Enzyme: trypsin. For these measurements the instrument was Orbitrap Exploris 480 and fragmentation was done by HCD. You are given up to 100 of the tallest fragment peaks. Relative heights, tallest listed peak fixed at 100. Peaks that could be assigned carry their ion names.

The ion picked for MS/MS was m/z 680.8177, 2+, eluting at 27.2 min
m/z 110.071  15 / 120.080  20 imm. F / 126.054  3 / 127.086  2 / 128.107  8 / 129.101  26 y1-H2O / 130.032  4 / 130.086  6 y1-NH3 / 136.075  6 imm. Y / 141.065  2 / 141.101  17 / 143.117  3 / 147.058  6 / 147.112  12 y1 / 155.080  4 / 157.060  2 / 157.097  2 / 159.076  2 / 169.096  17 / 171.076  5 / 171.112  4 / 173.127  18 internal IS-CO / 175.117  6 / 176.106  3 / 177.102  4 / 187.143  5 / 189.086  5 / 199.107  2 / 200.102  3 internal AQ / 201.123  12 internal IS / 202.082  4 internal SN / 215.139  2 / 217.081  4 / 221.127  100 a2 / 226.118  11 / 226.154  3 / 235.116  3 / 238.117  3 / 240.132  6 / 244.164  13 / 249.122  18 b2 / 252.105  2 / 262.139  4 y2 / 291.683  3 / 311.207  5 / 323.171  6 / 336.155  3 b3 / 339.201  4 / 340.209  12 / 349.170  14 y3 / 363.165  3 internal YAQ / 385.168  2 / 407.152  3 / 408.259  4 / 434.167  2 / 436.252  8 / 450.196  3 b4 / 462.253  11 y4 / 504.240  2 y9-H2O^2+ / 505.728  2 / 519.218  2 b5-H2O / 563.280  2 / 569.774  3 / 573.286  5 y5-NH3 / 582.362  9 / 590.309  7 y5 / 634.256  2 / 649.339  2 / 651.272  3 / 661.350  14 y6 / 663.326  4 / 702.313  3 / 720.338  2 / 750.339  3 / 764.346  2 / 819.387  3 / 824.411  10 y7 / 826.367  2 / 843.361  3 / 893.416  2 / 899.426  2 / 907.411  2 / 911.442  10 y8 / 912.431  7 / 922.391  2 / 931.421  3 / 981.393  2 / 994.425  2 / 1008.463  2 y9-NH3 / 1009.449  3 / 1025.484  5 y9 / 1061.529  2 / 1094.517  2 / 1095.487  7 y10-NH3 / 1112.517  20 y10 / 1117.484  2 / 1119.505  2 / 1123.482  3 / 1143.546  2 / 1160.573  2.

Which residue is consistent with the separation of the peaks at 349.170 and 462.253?
Gap: 113.083 | Match: leucine or isoleucine (L/I) | Residue mass: 113.084

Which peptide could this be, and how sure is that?
  TFSNSYAQISDK, 0.99

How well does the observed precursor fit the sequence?
Referenced to the computed m/z of 680.8226, the error is -7.2 ppm.

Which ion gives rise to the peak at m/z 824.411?
m/z 824.411 is y7: the last 7 residues (YAQISDK), charge 1+.

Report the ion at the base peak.
The peak at m/z 221.127 comes from a2, that is, the first 2 residues (TF), charge 1+, minus CO.